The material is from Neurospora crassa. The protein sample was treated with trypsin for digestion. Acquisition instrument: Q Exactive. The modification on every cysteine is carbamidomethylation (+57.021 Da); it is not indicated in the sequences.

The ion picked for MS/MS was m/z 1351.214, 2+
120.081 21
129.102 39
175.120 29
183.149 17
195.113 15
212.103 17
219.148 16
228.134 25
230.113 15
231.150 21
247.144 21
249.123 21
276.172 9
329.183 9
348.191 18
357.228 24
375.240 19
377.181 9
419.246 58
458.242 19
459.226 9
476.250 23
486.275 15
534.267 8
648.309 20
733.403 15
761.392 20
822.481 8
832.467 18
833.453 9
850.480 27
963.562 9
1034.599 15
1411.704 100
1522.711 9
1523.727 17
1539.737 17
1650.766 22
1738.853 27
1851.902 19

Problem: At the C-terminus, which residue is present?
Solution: Arginine, R.

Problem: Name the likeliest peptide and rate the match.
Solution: KFVQTFVLAQQPSGYFVLNDMLR
Assignment confidence: almost certain, 99%
Lower-ranked matches: none found

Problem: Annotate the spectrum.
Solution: 120.081 F immonium; 175.120 y1; 212.103 internal QT-H2O; 219.148 internal FV-CO; 228.134 internal VQ; 230.113 internal QT; 247.144 internal FV; 249.123 internal TF; 276.172 b2; 329.183 internal VQT; 348.191 internal TFV; 357.228 b3-H2O; 375.240 b3; 377.181 internal QTF; 419.246 y3; 476.250 internal FVQT; 486.275 b4-NH3; 534.267 y4; 648.309 y5; 733.403 b6-H2O; 761.392 y6; 822.481 a7; 832.467 b7-H2O; 833.453 b7-NH3; 850.480 b7; 963.562 b8; 1034.599 b9; 1411.704 y12; 1522.711 y13-NH3; 1539.737 y13; 1650.766 y14-NH3; 1738.853 y15

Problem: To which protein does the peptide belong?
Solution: NTF2 and RRM domain-containing protein (NCU07574, Q7S118), residues 135 to 157.